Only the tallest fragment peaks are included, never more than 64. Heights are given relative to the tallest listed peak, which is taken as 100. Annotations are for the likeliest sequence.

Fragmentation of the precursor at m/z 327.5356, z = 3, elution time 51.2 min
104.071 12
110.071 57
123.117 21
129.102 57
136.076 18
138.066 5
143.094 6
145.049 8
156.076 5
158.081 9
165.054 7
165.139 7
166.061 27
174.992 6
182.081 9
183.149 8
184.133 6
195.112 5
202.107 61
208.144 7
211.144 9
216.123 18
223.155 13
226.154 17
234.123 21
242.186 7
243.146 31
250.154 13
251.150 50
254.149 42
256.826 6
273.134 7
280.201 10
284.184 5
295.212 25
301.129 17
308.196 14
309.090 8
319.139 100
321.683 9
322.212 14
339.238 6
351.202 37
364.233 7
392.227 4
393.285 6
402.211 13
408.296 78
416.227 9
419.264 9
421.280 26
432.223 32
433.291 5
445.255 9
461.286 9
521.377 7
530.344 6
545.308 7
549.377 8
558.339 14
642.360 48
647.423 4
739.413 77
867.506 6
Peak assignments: 110.071 (imm. H); 136.076 (imm. Y); 182.081 (y1); 242.186 (b2); 301.129 (y2-H2O); 308.196 (internal-PPI); 319.139 (y2); 321.683 (y5++); 322.212 (b3-NH3); 339.238 (b3); 364.233 (internal-IIH); 419.264 (b4-NH3); 421.280 (internal-PPII); 432.223 (y3); 461.286 (internal-PIIH); 521.377 (a5); 545.308 (y4); 549.377 (b5); 558.339 (internal-PPIIH); 642.360 (y5); 739.413 (y6); 867.506 (y7)
Proposed peptides:
  IKPPIIHY (0.99)
PTMs: none
Chemical formula: C49H77N11O10
Mass error: -0.5 ppm
Matched intensity: 42%
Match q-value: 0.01
Residues whose order the peaks leave open: none

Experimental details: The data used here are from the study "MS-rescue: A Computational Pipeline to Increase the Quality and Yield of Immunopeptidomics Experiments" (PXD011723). The specimen is from Homo sapiens. The peptides were measured without protease digestion. Source instrument: Orbitrap Fusion Lumos.